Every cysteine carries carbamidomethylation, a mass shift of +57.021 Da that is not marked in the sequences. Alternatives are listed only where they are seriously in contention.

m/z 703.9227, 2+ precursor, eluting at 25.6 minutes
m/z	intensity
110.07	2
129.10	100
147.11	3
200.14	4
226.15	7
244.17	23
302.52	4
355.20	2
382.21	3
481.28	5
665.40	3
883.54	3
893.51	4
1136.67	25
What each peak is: {"y1": 147.11, "y2": 244.17, "y8": 883.54, "y11": 1136.67, "y1-18": 129.10, "y2-18": 226.15, "y3-18": 355.20, "internal PGVQ": 382.21, "internal PGVQV": 481.28}
Top candidate: AAKPGVQVIAVEPK
Chance of being right: 0.90
Alternative assignments: none found
Modified residues: none
Molecular formula: C64H111N17O18
Monoisotopic mass: 1405.8293 Da
Error: +1.1 ppm
Intensity explained: 91%
Backbone bonds with an ion: 4 of 13
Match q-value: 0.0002
Protein: Cysteine synthase A (cysK, A0ACD4B229)
Precursor neutral mass: 1405.831 Da
Residues whose order the peaks leave open: A1-K3, P4-V6, Q7-E12

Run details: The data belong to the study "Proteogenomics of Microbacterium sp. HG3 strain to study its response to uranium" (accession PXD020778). The biological source of the sample is Microbacterium sp. Experimental condition: strain: HG3. Digestion was done with trypsin. The data come from Q Exactive HF.